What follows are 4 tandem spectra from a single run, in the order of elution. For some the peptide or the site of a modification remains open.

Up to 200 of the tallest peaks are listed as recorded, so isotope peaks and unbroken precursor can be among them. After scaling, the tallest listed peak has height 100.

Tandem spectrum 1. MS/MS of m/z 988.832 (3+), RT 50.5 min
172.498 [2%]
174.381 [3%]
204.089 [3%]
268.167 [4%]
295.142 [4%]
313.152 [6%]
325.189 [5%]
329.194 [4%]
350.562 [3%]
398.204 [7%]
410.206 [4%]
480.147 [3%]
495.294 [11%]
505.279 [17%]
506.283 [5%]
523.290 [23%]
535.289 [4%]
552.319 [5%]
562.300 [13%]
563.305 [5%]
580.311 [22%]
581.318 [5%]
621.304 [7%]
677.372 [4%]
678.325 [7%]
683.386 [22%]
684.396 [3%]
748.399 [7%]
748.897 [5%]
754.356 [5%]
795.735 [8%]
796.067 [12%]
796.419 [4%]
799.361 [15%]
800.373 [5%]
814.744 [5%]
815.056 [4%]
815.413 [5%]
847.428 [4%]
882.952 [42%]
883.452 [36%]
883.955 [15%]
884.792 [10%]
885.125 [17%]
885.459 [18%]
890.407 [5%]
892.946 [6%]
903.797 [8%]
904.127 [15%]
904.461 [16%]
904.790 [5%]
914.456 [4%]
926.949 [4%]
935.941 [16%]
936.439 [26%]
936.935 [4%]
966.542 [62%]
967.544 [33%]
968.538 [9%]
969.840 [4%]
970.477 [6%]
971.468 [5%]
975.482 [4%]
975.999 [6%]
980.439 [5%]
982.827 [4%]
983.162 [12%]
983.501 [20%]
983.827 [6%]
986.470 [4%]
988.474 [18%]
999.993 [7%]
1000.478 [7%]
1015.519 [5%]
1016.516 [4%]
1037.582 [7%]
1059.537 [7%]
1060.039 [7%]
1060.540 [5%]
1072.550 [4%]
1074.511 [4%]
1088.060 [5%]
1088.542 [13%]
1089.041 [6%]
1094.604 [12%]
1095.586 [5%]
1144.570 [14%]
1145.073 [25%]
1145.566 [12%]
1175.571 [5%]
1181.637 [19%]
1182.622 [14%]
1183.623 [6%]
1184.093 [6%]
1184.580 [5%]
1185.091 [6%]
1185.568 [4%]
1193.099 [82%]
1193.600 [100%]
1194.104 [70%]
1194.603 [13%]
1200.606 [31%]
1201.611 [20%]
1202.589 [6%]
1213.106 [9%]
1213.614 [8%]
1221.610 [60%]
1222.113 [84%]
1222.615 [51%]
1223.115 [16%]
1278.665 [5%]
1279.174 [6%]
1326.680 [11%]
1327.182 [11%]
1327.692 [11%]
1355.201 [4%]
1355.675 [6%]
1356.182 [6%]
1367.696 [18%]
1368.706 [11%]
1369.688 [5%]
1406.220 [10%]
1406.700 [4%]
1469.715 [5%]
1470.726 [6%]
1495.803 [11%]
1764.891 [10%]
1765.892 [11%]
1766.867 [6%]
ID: GPTGPIGPP[Oxidation]GPAGQPGDKGESGAP[Oxidation]GLP[Oxidation]GIAGPR
Match confidence: leaning, 65%
Other contenders: PGTGPIGPP[Oxidation]GPAGQPGDKGESGAP[Oxidation]GLP[Oxidation]GIAGPR - doubtful, 5%
Two adjacent residues could be the other way round.
Observed mass: 2963.474 Da
Peak annotations (best match): [(268.167, "internal GPI"), (295.142, "b4-18"), (313.152, "b4"), (325.189, "internal GPIG"), (329.194, "y3"), (398.204, "internal PGDK"), (410.206, "b5"), (495.294, "a6"), (505.279, "b6-18"), (506.283, "b6-18 isotope"), (523.290, "b6"), (535.289, "internal PIGPP[Oxidation]G"), (552.319, "a7"), (562.300, "b7-18"), (563.305, "b7-18 isotope"), (580.311, "b7"), (581.318, "b7 isotope"), (677.372, "b8"), (683.386, "y7"), (684.396, "y7 isotope"), (748.399, "y16^2"), (748.897, "y16^2 isotope"), (847.428, "b10"), (882.952, "y19^2"), (883.452, "y19^2 isotope"), (883.955, "y19^2 2nd isotope"), (903.797, "y30^3"), (904.127, "y30^3 isotope"), (904.461, "y30^3 2nd isotope"), (904.790, "y30^3 3rd isotope"), (926.949, "b21-18^2"), (966.542, "y10"), (967.544, "y10 isotope"), (975.482, "y21^2"), (982.827, "parent-18^3"), (983.162, "parent-17^3"), (983.501, "parent-17^3 isotope"), (983.827, "parent-17^3 2nd isotope"), (999.993, "b23^2"), (1015.519, "b12"), (1016.516, "b12 isotope"), (1037.582, "y11"), (1059.537, "y23^2"), (1060.039, "y23^2 isotope"), (1060.540, "y23^2 2nd isotope"), (1072.550, "b13"), (1088.060, "y24^2"), (1094.604, "y12"), (1144.570, "y25^2"), (1145.073, "y25^2 isotope"), (1145.566, "y25^2 2nd isotope"), (1181.637, "y13"), (1184.093, "y26-18^2"), (1184.580, "y26-17^2"), (1185.091, "y26-17^2 isotope"), (1193.099, "y26^2"), (1193.600, "y26^2 isotope"), (1194.104, "y26^2 2nd isotope"), (1194.603, "y26^2 3rd isotope"), (1200.606, "b14"), (1201.611, "b14 isotope"), (1213.106, "y27-17^2"), (1213.614, "y27-17^2 isotope"), (1221.610, "y27^2"), (1222.113, "y27^2 isotope"), (1222.615, "y27^2 2nd isotope"), (1223.115, "y27^2 3rd isotope"), (1326.680, "y29^2"), (1327.182, "y29^2 isotope"), (1327.692, "y29^2 2nd isotope"), (1355.201, "y30^2"), (1367.696, "y15"), (1368.706, "y15 isotope"), (1469.715, "b17"), (1470.726, "b17 isotope"), (1495.803, "y16"), (1764.891, "y19"), (1765.892, "y19 isotope"), (1766.867, "b20-17")]

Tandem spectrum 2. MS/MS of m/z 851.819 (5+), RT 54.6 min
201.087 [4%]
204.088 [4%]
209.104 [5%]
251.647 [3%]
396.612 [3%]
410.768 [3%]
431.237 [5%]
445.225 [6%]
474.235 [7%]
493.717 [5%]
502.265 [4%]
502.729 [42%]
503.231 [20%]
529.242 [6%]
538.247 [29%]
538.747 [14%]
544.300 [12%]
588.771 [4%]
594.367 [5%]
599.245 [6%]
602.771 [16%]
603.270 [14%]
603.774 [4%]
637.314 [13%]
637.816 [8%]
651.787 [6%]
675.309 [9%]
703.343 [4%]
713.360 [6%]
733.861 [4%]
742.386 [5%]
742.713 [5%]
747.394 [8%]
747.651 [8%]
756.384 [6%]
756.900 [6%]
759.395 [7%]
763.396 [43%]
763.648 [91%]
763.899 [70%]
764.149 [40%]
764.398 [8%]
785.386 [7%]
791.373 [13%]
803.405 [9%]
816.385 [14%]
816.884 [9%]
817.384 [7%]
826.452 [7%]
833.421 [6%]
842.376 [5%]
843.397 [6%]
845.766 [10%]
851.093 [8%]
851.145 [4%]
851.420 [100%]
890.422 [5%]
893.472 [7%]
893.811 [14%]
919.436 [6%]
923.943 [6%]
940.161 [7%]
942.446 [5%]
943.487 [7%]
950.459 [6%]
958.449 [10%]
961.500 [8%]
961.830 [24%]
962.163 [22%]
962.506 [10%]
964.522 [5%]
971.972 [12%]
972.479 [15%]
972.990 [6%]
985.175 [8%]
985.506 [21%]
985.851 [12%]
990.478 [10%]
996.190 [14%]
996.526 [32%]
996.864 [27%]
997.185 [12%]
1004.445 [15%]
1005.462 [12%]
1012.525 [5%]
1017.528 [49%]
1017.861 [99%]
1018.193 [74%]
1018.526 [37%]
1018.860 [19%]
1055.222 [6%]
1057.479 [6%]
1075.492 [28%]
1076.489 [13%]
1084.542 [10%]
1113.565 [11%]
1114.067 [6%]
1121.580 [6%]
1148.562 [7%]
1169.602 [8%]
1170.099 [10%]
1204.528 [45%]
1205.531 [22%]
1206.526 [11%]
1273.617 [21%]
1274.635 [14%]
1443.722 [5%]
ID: AHVHVSEEDAEPAGM[Oxidation]LQVLGPKPTLPEGTEDTVKEDAANR with an M+1 precursor
Match confidence: tentative, 60%
Other contenders: AHVHVSEEDAEP[Oxidation]AGMLQVLGPKPTLPEGTEDTVKEDAANR with an M+1 precursor - doubtful, 25%
These differ only in where the modification sits.
Observed mass: 4254.059 Da (M+1 peak)
Peak annotations (best match): [(201.087, "internal AE"), (209.104, "b2"), (431.237, "y4"), (445.225, "b4"), (493.717, "b9-18^2"), (502.265, "y9^2"), (502.729, "b9^2"), (503.231, "b9^2 isotope"), (529.242, "y5-17"), (538.247, "b10^2"), (538.747, "b10^2 isotope"), (544.300, "b5"), (602.771, "b11^2"), (603.270, "b11^2 isotope"), (603.774, "b11^2 2nd isotope"), (675.309, "y6"), (703.343, "y13^2"), (742.386, "y21^3"), (742.713, "y21^3 isotope"), (785.386, "y7-18"), (803.405, "y7"), (816.385, "y15^2"), (816.884, "y15^2 isotope"), (817.384, "y15^2 2nd isotope"), (893.472, "y25^3"), (893.811, "y25^3 isotope"), (961.500, "y27^3"), (961.830, "y27^3 isotope"), (962.163, "y27^3 2nd isotope"), (962.506, "y27^3 3rd isotope"), (971.972, "y18^2"), (972.479, "y18^2 isotope"), (985.175, "y28^3"), (985.506, "y9-18"), (1004.445, "b9"), (1017.528, "y29^3"), (1017.861, "y29^3 isotope"), (1018.193, "y29^3 2nd isotope"), (1018.526, "y29^3 3rd isotope"), (1057.479, "b10-18"), (1075.492, "b10"), (1076.489, "b10 isotope"), (1084.542, "y20^2"), (1169.602, "y22^2"), (1170.099, "y22^2 isotope"), (1204.528, "b11"), (1205.531, "b11 isotope"), (1206.526, "b11 2nd isotope")]

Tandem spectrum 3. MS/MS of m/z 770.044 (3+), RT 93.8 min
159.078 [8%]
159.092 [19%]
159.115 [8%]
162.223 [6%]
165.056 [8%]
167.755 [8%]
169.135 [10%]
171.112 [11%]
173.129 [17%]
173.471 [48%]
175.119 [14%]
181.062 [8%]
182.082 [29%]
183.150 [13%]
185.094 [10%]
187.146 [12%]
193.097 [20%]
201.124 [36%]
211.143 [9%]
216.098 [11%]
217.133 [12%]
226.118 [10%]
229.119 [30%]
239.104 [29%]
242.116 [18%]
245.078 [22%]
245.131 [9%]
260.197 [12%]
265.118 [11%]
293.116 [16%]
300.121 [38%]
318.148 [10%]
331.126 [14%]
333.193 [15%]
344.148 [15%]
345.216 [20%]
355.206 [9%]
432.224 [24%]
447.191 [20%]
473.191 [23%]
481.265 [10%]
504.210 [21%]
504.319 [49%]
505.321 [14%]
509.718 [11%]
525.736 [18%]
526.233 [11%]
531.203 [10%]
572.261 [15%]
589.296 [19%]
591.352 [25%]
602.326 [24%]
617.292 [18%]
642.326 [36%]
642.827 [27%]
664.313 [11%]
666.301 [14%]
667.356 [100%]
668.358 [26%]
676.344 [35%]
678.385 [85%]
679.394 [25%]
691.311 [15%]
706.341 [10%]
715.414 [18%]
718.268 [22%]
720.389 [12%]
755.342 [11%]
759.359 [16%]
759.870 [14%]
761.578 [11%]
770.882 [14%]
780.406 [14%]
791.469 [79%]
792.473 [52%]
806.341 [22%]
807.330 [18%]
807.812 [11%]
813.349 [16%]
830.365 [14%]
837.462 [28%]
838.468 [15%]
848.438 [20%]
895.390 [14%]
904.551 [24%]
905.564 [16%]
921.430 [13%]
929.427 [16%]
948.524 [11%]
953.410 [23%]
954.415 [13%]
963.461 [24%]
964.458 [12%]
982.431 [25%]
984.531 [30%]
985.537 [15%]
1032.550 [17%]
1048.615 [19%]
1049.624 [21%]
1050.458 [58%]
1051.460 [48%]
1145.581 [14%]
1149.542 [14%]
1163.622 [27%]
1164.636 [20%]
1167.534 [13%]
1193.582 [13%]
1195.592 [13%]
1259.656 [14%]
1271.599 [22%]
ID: VEDEVNSGVSQ[Deamidated]DGSLLSSPFLK
Match confidence: tentative, 60%
Other contenders: VEDEVNSGVSQDGSLLSSPFLK with an M+1 precursor - doubtful, 15%; VEDEVN[Deamidated]SGVSQDGSLLSSPFLK - doubtful, 10%
The extra dalton could be deamidation or an isotope peak.
Observed mass: 2307.110 Da
Peak annotations (best match): [(201.124, "a2"), (229.119, "b2"), (260.197, "y2"), (344.148, "b3"), (473.191, "b4"), (504.319, "y4"), (505.321, "y4 isotope"), (572.261, "b5"), (591.352, "y5"), (678.385, "y6"), (679.394, "y6 isotope"), (791.469, "y7"), (792.473, "y7 isotope"), (830.365, "b8"), (904.551, "y8"), (929.427, "b9"), (1048.615, "y10"), (1049.624, "y10 isotope"), (1163.622, "y11")]

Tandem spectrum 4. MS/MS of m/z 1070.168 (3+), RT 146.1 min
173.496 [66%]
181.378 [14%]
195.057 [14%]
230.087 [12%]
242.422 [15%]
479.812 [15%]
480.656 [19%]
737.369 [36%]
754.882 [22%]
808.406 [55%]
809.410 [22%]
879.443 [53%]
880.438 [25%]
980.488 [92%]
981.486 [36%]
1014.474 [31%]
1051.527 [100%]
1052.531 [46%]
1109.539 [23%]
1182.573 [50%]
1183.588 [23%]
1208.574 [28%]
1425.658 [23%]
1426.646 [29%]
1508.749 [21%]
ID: DIKEK[Carboxymethyl]LC[Carboxymethyl]YVALDFENEMATAASSSSLEK
Match confidence: doubtful, 30%
Other contenders: DIK[Carboxymethyl]EKLC[Carboxymethyl]YVALDFENEMATAASSSSLEK - doubtful, 5%
These differ only in where the modification sits.
Observed mass: 3207.482 Da
Peak annotations (best match): [(737.369, "y7"), (808.406, "y8"), (809.410, "y8 isotope"), (879.443, "y9"), (880.438, "y9 isotope"), (980.488, "y10"), (981.486, "y10 isotope"), (1051.527, "y11"), (1052.531, "y11 isotope"), (1182.573, "y12"), (1208.574, "b9"), (1425.658, "y14"), (1426.646, "y25^2")]

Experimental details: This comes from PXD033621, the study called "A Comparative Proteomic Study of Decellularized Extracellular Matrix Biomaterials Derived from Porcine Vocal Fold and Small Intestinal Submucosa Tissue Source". The sample originates from Sus scrofa. Experimental condition: material: vocal fold; treatment: decellularized. The proteins were cleaved with trypsin. The data come from Orbitrap Fusion.